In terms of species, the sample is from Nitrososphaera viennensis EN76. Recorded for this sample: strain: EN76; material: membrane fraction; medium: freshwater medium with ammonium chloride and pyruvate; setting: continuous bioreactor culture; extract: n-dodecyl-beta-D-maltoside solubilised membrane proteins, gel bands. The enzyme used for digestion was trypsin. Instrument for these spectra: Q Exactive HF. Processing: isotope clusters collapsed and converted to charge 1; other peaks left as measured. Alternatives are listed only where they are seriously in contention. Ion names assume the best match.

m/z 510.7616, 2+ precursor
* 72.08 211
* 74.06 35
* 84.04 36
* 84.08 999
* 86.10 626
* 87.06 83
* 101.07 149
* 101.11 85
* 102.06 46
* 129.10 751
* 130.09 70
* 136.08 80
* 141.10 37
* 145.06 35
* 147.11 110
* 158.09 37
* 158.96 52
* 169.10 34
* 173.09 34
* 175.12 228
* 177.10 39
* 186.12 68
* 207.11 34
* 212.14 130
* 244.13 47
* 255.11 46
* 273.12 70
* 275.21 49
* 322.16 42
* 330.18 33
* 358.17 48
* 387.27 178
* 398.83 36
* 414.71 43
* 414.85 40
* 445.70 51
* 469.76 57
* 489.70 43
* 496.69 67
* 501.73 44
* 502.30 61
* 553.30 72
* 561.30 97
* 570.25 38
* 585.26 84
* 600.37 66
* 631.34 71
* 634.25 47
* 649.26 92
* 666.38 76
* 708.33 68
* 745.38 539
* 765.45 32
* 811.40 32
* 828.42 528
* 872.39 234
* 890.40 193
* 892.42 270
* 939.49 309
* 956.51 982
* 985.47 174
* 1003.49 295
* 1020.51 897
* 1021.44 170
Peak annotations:
175.12 y1 +R
387.27 y3 +LV
502.30 y4 +D
631.34 y5 +E
745.38 y6 +N
892.42 y7 +M[Oxidation]
634.25 b5
158.09 y1-NH3
828.42 y7-CH4SO
212.14 b2-CH4SO
570.25 b5-CH4SO
101.11 a1
1020.51 precursor
72.08 Imm-V
84.04 Imm-E-H2O
84.08 Imm-K-NH3
86.10 Imm-L/I
87.06 Imm-N
102.06 Imm-E
Proposed peptides:
1) KM[Oxidation]NEDLVR - 0.99
Modifications: oxidation on M2
Theoretical neutral mass: 1019.5070 Da
Backbone bonds with an ion: 6 of 7
Taxon: Nitrososphaera viennensis
Measured neutral mass: 1019.509 Da
Order not shown by the fragments: L6-V7